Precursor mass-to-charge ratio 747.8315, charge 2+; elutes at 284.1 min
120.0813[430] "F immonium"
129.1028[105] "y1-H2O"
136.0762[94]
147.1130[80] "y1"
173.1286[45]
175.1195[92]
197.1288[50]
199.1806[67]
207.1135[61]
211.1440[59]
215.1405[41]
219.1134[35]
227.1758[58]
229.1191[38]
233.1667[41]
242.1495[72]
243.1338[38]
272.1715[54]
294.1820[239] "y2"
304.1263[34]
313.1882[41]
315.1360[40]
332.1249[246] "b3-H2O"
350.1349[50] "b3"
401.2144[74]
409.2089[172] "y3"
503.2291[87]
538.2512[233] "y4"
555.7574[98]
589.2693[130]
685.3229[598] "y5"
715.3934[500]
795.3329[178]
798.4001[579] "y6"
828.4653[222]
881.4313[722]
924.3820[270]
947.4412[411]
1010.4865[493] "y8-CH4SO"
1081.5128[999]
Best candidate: DSFAEM[Oxidation]LFEDFK
Estimated confidence: confident
Runners-up: none
Mods: oxidation on M6
Formula: C68H95N13O23S
Calculated mass: 1493.6384 Da
Precursor error: +6.7 ppm
Bond coverage: 7 of 11
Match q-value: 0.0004
Observed mass: 1493.648 Da
Order taken from the database: D1-F3, A4-M6

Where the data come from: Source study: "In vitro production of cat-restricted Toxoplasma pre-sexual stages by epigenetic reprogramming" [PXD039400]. Species listed for the study: Homo sapiens and Toxoplasma gondii RH. Recorded for this sample: strain: RH AP2XII-1 mAID / AP2XI-2 mAID; material: infected human foreskin fibroblast cells; genotype: AP2XII-1 and AP2XI-2 conditional double knockdown (auxin-inducible degron); treatment: indole-3-acetic acid (AP2 depletion); time: 48 h; medium: DMEM with 10% fetal bovine serum. Digestion of the proteins employed trypsin. Instrument = Q Exactive HF.